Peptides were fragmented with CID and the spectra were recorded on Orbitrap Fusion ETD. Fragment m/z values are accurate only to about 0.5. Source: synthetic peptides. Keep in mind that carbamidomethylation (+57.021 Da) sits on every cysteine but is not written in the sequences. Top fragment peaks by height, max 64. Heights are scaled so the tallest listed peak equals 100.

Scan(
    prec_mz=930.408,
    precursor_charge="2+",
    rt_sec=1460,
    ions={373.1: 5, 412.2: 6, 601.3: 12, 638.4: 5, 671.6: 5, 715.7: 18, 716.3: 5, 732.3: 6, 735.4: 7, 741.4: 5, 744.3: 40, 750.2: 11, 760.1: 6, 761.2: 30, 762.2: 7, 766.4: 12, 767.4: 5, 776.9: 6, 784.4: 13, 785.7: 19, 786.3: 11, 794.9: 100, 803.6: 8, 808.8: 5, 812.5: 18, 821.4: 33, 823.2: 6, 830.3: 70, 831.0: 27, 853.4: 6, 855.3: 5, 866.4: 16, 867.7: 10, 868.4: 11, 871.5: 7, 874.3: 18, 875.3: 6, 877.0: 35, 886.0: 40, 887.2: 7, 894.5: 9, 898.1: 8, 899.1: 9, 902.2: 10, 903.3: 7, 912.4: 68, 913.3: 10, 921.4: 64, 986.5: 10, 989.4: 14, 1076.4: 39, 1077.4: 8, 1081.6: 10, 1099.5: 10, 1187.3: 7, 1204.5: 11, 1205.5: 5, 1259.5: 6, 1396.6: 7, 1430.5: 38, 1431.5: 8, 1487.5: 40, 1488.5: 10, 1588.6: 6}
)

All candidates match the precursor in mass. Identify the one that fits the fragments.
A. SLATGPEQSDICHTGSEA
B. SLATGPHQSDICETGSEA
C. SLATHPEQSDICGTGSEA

A
b and y ion matches: 23 for A, 13 for B and 10 for C.

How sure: 0.99
Annotation: {"373.1": "b4", "412.2": "b5-H2O", "601.3": "y6", "638.4": "b7-H2O", "715.7": "y13^2", "735.4": "y14-H2O^2", "744.3": "y14^2", "761.2": "y7", "762.2": "y7 iso1", "766.4": "b8-H2O", "784.4": "b8", "794.9": "y15^2", "821.4": "b16^2 or y16-H2O^2", "830.3": "y16^2", "853.4": "b9-H2O", "871.5": "b9", "874.3": "y8", "875.3": "y8 iso1", "886.0": "b17^2", "921.4": "precursor-H2O^2", "986.5": "b10", "989.4": "y9", "1076.4": "y10", "1077.4": "y10 iso1", "1081.6": "b11-H2O", "1099.5": "b11", "1187.3": "y11-NH3", "1204.5": "y11", "1205.5": "y11 iso1", "1259.5": "b12", "1396.6": "b13", "1430.5": "y13", "1431.5": "y13 iso1", "1487.5": "y14", "1488.5": "y14 iso1", "1588.6": "y15"}